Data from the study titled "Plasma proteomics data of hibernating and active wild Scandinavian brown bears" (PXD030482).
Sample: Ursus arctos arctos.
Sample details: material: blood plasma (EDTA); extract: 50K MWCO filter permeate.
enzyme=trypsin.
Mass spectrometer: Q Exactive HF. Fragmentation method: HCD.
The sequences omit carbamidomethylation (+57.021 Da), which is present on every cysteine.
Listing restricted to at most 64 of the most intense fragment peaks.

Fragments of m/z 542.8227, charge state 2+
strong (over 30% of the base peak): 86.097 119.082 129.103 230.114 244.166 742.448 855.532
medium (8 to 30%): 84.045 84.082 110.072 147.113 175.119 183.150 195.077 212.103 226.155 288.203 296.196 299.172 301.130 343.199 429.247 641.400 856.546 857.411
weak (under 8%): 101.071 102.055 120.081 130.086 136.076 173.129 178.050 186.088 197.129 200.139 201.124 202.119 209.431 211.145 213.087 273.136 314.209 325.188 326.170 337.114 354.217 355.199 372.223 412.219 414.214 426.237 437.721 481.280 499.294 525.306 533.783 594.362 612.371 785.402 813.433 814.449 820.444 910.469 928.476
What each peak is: y1 +K 147.113, y2 +P 244.166, y3 +Q 372.223, y4 +G 429.247, y6 +VL 641.400, y7 +T 742.448, y8 +L 855.532, b2 +TQ 230.114, b3 +L 343.199, y1-H2O 129.103, y1-NH3 130.086, y2-H2O 226.155, y3-H2O 354.217, y3-NH3 355.199, y4-NH3 412.219, b2-H2O 212.103, b2-NH3 213.087, b3-H2O 325.188, b3-NH3 326.170, b4-H2O 426.237, b5-H2O 525.306, a2 202.119, int TV-CO 173.129, int GQ 186.088, int TV 201.124, int LTV-H2O 296.196, int LGQ 299.172, int LTV 314.209, Imm-Q-NH3 84.045, Imm-K-NH3 84.082, Imm-L/I 86.097, Imm-Q 101.071
Sequence: TQLTVLGQPK [very high]
Modified residues: none
Formula: C48H85N13O15
Error: +1.9 ppm
Bond coverage: 7 of 9
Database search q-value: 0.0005
Cleavage: one end was not made by the enzyme